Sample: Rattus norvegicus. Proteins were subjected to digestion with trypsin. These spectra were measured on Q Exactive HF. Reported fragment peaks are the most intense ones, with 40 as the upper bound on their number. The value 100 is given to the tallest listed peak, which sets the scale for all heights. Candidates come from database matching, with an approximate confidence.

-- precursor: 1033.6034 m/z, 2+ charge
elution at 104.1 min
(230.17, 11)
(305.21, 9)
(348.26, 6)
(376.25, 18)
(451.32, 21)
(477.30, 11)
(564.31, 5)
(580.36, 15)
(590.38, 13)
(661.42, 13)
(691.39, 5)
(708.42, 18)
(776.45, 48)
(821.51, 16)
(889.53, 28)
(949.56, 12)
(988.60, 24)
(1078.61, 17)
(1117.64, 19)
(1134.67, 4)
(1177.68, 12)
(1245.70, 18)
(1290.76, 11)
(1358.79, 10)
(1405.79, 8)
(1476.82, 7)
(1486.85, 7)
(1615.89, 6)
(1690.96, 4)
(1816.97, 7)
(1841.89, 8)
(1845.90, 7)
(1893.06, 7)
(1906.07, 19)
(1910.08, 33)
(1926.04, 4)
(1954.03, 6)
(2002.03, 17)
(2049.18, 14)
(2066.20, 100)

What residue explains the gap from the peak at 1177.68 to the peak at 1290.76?
gap=113.08; residue=leucine or isoleucine (L/I); residue mass=113.08

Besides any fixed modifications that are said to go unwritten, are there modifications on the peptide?
Yes, it carries a TMTpro tag on the N-terminus and a TMTpro tag on K13.

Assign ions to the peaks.
2066.20 precursor, 776.45 b5, 889.53 b6, 988.60 b7, 451.32 y1, 1117.64 b8, 376.25 b1, 1245.70 b9, 708.42 y3, 1078.61 y6, 821.51 y4, 580.36 y2, 590.38 b3, 661.42 b4, 1177.68 y7, 949.56 y5, 1290.76 y8, 477.30 b2, 1358.79 b10, 305.21 whole tag, 1405.79 y9, 1476.82 y10, 1486.85 b11, 1615.89 b12, 348.26 a1, 691.39 y3-NH3, 1690.96 y12

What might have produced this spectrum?
(tmtpro)-ATLADIVEQLQEK(tmtpro) [99%]

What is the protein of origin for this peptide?
Spectrin, beta, non-erythrocytic 4 (Sptbn4, A0A0G2K677), residues 2365 to 2377 (other genes whose proteins hold it: 1).

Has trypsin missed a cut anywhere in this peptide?
No site was missed.